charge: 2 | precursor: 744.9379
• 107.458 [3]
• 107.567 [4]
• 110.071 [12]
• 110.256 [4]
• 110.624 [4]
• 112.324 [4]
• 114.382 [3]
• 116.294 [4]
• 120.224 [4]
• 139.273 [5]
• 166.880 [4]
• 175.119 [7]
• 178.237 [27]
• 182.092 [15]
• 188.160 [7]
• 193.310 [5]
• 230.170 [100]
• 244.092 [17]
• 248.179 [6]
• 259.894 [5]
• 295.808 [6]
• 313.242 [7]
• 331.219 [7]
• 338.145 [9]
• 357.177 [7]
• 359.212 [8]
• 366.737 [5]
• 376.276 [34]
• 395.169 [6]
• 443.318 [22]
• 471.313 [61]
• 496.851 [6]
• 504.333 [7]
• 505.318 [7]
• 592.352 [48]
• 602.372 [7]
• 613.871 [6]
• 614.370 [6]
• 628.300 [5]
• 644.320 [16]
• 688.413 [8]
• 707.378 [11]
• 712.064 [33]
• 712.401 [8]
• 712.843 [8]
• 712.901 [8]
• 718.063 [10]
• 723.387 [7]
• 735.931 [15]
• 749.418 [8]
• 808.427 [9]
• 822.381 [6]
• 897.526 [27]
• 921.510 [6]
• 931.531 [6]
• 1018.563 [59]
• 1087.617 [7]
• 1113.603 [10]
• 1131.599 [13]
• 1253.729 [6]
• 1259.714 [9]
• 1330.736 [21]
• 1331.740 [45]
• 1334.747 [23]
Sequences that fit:
1) (ac)-AK(tmt)PLTDSEK(tmt) 99%
Modified residues: acetylation on the N-terminus, a TMT 6/10/11-plex tag on K2 and a TMT 6/10/11-plex tag on K9
Explained intensity: 47%
Cleavages seen: 8 of 8
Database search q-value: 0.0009
Protein: Alpha-1,4 glucan phosphorylase (PYGL, A0ABI7VWS2)
Protein positions: 2-10
Order taken from the database: none
Peak identities: 376.276 y1, 505.318 y2, 592.352 y3, 707.378 y4, 808.427 y5, 921.510 y6, 1018.563 y7, 688.413 y8++, 471.313 b2, 897.526 b6, 1113.603 b8, 443.318 a2, 735.931 parent-H2O++, 230.170 tag ion

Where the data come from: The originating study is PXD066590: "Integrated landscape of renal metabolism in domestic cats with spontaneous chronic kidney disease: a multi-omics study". Sample: Felis catus. Conditions of this sample: material: kidney cortex. Enzyme used for proteolysis: trypsin. The experiment used Orbitrap Fusion Lumos as its mass spectrometer.